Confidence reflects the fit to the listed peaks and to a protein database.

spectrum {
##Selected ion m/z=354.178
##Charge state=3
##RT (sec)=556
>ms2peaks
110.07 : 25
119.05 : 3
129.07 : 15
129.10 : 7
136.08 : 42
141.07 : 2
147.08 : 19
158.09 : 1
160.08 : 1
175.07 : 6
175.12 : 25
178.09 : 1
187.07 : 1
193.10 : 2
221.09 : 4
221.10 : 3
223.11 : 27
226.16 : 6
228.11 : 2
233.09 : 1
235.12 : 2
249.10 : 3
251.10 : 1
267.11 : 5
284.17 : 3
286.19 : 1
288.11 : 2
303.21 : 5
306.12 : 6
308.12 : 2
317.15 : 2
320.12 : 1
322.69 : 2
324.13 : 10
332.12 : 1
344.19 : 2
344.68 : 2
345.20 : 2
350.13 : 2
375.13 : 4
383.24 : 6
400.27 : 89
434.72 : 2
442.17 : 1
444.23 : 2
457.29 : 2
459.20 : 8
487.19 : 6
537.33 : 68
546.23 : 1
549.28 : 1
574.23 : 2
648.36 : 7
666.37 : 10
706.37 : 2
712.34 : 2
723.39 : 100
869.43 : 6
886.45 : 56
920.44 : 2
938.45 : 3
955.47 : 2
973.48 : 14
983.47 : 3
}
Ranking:
* SSYGEHPKR, probability 99%
Modified residues: none
Chemical formula: C45H69N15O15
Monoisotopic mass: 1059.5098 Da
Matched intensity: 88%
Bond coverage: 8 of 8
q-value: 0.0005
Protein: Bifunctional arginine demethylase and lysyl-hydroxylase JMJD6 (JMJD6, Q6NYC1)
Location: 135-143
Precursor neutral mass: 1059.512 Da
Residues the ladder does not order: none
Interpreted peaks:
m/z 110.07: imm. H
m/z 136.08: imm. Y
m/z 147.08: a2
m/z 158.09: y1-NH3
m/z 175.07: b2
m/z 175.12: y1
m/z 187.07: internal GE
m/z 193.10: internal YG-CO
m/z 221.09: internal YG
m/z 223.11: internal SY-CO
m/z 226.16: internal PK
m/z 233.09: internal SY-H2O
m/z 235.12: internal HP
m/z 249.10: internal EH-H2O
m/z 251.10: internal SY
m/z 267.11: internal EH
m/z 286.19: y2-NH3
m/z 303.21: y2
m/z 306.12: internal GEH-H2O
m/z 308.12: internal SYG
m/z 320.12: b3-H2O
m/z 324.13: internal GEH
m/z 332.12: internal YGE-H2O
m/z 350.13: internal YGE
m/z 383.24: y3-NH3
m/z 400.27: y3
m/z 434.72: y7-H2O++
m/z 487.19: internal YGEH
m/z 537.33: y4
m/z 648.36: y5-H2O
m/z 666.37: y5
m/z 706.37: y6-NH3
m/z 723.39: y6
m/z 869.43: y7-NH3
m/z 886.45: y7
m/z 955.47: y8-H2O
m/z 973.48: y8

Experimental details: The sample was prepared from Homo sapiens. Experimental condition: material: primary tumor tissue (colon); clinical group: gastrointestinal stromal tumor; extract: HLA class I peptides (W6/32 immunoprecipitation). There was no protease digestion in this experiment. MS/MS acquired on Orbitrap Ascend.